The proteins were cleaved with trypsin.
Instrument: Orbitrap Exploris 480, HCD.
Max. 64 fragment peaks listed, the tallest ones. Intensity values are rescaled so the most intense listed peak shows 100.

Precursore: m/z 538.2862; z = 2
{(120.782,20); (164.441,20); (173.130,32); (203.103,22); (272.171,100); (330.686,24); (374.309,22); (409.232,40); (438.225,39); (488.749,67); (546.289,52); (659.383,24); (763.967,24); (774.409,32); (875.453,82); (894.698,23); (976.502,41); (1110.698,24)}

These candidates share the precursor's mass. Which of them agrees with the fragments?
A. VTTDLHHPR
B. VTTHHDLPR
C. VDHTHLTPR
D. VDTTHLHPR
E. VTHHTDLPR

Option A. How many b and y ions match? 9 for A, 6 for B, 3 for C, 5 for D and 5 for E.

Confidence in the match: 0.99
What each peak is:
272.171: y2
875.453: y7
488.749: y8++
546.289: y4
976.502: y8
409.232: y3
438.225: y7++
173.130: a2
774.409: y6
659.383: y5
203.103: int TT